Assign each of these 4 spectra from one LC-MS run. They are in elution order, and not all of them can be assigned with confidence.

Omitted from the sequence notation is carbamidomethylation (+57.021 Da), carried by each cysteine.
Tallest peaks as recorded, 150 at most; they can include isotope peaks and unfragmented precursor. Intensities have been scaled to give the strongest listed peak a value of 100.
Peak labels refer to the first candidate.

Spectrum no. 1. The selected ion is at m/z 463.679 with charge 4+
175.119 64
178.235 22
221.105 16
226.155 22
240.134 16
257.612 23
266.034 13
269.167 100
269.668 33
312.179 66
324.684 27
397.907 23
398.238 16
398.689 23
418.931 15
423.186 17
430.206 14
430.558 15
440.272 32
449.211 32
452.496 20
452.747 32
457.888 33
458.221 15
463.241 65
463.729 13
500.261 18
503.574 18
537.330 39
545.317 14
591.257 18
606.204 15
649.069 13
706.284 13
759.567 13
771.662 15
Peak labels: 175.119 y1, 312.179 y2, 440.272 y3, 537.330 y4, 269.167 y4^2, 324.684 y5-H2O^2, 221.105 b2-CH4SO, 606.204 b5-H2O, 226.155 internal PK, 269.668 y4^2+i
Sequence: M(ox)HDSHLS(ph)S(ph)DEPKHR, 0.40; else M(ox)HDS(ph)HLS(ph)SDEPKHR, 0.25; else M(ox)HDS(ph)HLSS(ph)DEPKHR, 0.25
Too few site-determining ions to place the modification firmly.
Protein match: Excitatory amino acid transporter 2 (Slc1a2, P43006)

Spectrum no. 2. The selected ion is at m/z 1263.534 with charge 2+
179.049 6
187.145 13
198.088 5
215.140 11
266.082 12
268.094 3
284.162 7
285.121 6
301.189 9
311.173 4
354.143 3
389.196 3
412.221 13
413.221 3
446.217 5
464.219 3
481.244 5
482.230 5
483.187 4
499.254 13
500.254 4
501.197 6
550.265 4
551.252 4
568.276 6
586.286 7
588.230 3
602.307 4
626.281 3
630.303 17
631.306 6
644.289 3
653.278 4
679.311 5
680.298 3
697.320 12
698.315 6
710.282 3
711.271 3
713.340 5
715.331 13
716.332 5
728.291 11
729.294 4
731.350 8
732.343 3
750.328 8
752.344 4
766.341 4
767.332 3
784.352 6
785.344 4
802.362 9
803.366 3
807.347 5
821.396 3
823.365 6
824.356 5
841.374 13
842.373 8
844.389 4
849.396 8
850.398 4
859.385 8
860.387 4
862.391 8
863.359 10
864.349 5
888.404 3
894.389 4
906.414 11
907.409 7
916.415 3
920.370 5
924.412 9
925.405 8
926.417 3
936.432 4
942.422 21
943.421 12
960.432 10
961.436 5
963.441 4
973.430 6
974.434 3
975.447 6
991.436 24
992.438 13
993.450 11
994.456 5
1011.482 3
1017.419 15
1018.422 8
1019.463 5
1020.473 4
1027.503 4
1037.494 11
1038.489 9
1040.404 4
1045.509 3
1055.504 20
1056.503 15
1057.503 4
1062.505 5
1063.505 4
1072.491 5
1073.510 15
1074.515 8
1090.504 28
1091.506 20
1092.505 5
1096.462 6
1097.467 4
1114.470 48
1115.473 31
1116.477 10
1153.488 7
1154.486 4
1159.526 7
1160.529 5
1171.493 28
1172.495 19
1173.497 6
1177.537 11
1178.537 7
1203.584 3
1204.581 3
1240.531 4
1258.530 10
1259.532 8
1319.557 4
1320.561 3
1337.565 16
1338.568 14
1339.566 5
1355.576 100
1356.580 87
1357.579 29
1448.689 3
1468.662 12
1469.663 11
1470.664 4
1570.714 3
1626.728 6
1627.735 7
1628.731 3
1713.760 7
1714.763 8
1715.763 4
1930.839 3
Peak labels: 179.049 y1, 266.082 y2, 920.370 y8, 1017.419 y9, 1114.470 y10, 1258.530 y12, 1468.662 y14, 1626.728 y16, 1713.760 y17, 215.140 b2, 1171.493 b11, 1355.576 b13, 1096.462 y10-H2O, 284.162 b3-H3PO4, 412.221 b4-H3PO4, 499.254 b5-H3PO4, 586.286 b6-H3PO4, 715.331 b7-H3PO4, 802.362 b8-H3PO4, 859.385 b9-H3PO4, 960.432 b10-H3PO4, 1040.404 b10-H2O, 1073.510 b11-H3PO4, 1153.488 b11-H2O, 1337.565 b13-H2O, 942.422 b19-H2O^2, 187.145 a2, 354.143 a3, 389.196 internal PPGH, 653.278 internal PGHTME, 413.221 b4-H3PO4+i, 500.254 b5-H3PO4+i, 716.332 b7-H3PO4+i, 803.366 b8-H3PO4+i, 860.387 b9-H3PO4+i, 961.436 b10-H3PO4+i, 1018.422 y9+i, 1074.515 b11-H3PO4+i, 1097.467 y10-H2O+i, 1115.473 y10+i, 1116.477 y10+2i, 1154.486 b11-H2O+i, 1172.495 b11+i, 1173.497 b11+2i, 1259.532 y12+i, 1338.568 b13-H2O+i, 1339.566 b13-H2O+2i, 1356.580 b13+i, 1357.579 b13+2i, 1469.663 y14+i, 1470.664 y14+2i, 1627.735 y16+i, 1628.731 y16+2i, 1714.763 y17+i, 1715.763 y17+2i
Sequence: TLS(ph)QSSESGTLPSGPPGHTMEVSC, 0.55; else TLSQS(ph)SESGTLPSGPPGHTMEVSC, 0.25; else TLSQSS(ph)ESGTLPSGPPGHTMEVSC, 0.10
Too few site-determining ions to place the modification firmly.
Protein match: Protein NDRG2 (Ndrg2, Q9QYG0)

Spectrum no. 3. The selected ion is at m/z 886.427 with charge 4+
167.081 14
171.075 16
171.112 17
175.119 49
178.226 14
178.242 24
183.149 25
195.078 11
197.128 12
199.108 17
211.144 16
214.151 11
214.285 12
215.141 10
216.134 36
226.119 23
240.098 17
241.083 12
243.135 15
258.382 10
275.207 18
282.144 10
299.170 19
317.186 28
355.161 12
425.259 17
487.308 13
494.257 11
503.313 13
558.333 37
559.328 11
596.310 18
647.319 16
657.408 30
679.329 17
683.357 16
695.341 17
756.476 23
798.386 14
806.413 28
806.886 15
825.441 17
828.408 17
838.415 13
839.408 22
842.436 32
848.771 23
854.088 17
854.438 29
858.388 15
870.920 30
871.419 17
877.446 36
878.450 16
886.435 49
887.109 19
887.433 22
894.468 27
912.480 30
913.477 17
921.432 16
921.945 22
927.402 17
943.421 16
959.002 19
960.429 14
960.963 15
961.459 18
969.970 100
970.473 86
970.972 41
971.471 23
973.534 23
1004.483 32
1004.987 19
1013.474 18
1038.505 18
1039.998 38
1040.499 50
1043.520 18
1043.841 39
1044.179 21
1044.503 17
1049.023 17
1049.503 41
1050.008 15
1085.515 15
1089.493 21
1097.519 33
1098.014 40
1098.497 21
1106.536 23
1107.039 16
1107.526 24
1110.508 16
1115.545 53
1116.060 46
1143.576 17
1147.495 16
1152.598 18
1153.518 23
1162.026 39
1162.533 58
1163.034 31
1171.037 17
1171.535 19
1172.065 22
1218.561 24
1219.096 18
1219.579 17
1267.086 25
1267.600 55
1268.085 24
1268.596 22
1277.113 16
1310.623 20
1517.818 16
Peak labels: 175.119 y1, 425.259 y3, 683.357 y5, 943.421 y7, 1085.515 y9, 806.413 y13^2, 870.920 y14^2, 921.432 y15^2, 969.970 y16^2, 216.134 b2, 317.186 b3, 825.441 b8, 912.480 b9, 960.963 y16-H2O^2, 1004.483 y17-H3PO4^2, 1039.998 y18-H3PO4^2, 1097.519 y19-H3PO4^2, 1162.026 y20-H3PO4^2, 1218.561 y21-H3PO4^2, 1267.086 y22-H3PO4^2, 1310.623 y23-H3PO4^2, 199.108 b2-NH3, 299.170 b3-H2O, 494.257 b5-NH3, 695.341 b7-NH3, 894.468 b9-H2O, 1038.505 b20-H3PO4^2, 282.144 internal PPS, 871.419 y14^2+i, 913.477 b9+i, 961.459 y16-H2O^2+i, 970.473 y16^2+i, 970.972 y16^2+2i, 971.471 y16^2+3i, 1004.987 y17-H3PO4^2+i, 1040.499 y18-H3PO4^2+i, 1098.014 y19-H3PO4^2+i, 1162.533 y20-H3PO4^2+i, 1163.034 y20-H3PO4^2+2i
Sequence: SKTPPSNLSPIEDAS(ph)PTEELRQAAEMEELHR, 0.90
Modifications: phosphorylation on S15; Bond coverage: 13 of 30; Protein match: Protein bassoon (Bsn, O88737)

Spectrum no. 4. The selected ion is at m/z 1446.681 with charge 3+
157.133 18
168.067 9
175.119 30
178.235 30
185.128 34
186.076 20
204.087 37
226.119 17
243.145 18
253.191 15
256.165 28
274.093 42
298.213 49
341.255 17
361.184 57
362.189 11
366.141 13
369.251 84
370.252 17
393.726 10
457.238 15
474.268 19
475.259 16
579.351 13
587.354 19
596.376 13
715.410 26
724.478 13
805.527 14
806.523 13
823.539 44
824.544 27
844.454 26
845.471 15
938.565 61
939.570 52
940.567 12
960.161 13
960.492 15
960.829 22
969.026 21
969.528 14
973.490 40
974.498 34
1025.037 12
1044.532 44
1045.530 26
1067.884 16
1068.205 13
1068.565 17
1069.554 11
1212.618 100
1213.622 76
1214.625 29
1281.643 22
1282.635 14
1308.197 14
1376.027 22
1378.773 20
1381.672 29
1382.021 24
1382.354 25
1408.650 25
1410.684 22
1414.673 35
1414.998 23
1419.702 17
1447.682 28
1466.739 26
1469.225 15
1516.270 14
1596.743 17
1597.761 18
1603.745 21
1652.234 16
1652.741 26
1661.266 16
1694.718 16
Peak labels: 175.119 y1, 361.184 y3, 474.268 y4, 587.354 y5, 715.410 y6, 844.454 y7, 973.490 y8, 1044.532 y9, 1212.618 y11, 1694.718 y15, 185.128 b2, 298.213 b3, 369.251 b4, 596.376 b6, 724.478 b7, 823.539 b8, 938.565 b9, 457.238 y4-NH3, 1281.643 y12-H3PO4, 1410.684 y13-H3PO4, 1596.743 y15-H3PO4, 579.351 b6-NH3, 805.527 b8-H2O, 157.133 a2, 341.255 a4, 243.145 internal NK, 256.165 internal ALA, 362.189 y3+i, 370.252 b4+i, 824.544 b8+i, 939.570 b9+i, 940.567 b9+2i, 974.498 y8+i, 1045.530 y9+i, 1213.622 y11+i, 1214.625 y11+2i
Sequence: IALALNKVDGPDVALKDS(ph)DQVAQSDGEES(ph)PAAEEQLLGER, 0.50; else IALALNKVDGPDVALKDSDQVAQS(ph)DGEES(ph)PAAEEQLLGER, 0.40
Too few site-determining ions to place the modification firmly.
Protein match: Protein transport protein Sec31A (Sec31a, Q3UPL0)

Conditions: The sample analysed here came from Mus musculus. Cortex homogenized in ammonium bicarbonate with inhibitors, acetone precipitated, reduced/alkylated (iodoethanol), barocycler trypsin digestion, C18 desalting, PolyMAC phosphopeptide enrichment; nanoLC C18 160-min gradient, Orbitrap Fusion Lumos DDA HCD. Experimental condition: strain: C57; material: sensorimotor cortex homogenate; treatment: monomeric alpha-synuclein (control); time: 3 months post-injection; extract: phosphopeptide enrichment (PolyMAC). Proteins were subjected to digestion with trypsin. Peptides were fragmented with HCD and the spectra were recorded on Orbitrap Fusion Lumos.